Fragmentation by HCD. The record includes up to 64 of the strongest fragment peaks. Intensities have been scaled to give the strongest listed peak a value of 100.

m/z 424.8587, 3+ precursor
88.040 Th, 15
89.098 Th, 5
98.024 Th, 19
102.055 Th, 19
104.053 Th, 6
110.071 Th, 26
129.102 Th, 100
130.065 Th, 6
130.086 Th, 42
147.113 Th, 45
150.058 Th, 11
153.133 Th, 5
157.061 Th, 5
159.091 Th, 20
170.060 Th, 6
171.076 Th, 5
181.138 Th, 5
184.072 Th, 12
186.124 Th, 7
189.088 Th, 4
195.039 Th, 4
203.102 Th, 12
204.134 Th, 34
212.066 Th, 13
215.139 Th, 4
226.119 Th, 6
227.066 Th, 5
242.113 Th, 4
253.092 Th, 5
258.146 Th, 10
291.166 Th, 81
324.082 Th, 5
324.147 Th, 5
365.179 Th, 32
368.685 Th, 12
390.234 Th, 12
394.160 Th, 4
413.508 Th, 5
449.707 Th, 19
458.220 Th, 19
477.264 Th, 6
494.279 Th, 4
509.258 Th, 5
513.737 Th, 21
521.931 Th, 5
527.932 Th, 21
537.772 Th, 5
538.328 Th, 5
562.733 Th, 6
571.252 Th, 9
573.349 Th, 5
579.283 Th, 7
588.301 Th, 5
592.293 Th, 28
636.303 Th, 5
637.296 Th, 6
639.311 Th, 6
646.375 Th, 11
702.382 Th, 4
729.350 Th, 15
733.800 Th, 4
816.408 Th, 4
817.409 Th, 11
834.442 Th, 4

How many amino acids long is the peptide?
11 residues long.

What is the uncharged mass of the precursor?
The calculation (m/z − 1.00728) × 3 returns 1271.554 Da.

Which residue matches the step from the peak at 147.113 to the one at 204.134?
The step is 57.021; glycine (G) has residue mass 57.021 and matches it.

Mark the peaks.
m/z 88.040: D immonium
m/z 102.055: E immonium
m/z 110.071: H immonium
m/z 129.102: y1-H2O
m/z 130.086: y1-NH3
m/z 147.113: y1
m/z 159.091: W immonium
m/z 186.124: y2-H2O
m/z 204.134: y2
m/z 212.066: b2-NH3
m/z 253.092: int HD
m/z 291.166: y3
m/z 324.147: int WH
m/z 365.179: y7^2
m/z 390.234: y4
m/z 449.707: y8-NH3^2
m/z 458.220: y8^2
m/z 477.264: y5
m/z 513.737: y9-H2O^2
m/z 571.252: y10-NH3^2
m/z 592.293: y6
m/z 729.350: y7

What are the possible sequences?
NNEWHDSVSGK
Probability correct: 0.99
Close rivals: none in contention

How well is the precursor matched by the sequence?
The theoretical value, m/z 424.8583, yields a relative error of +0.9 ppm.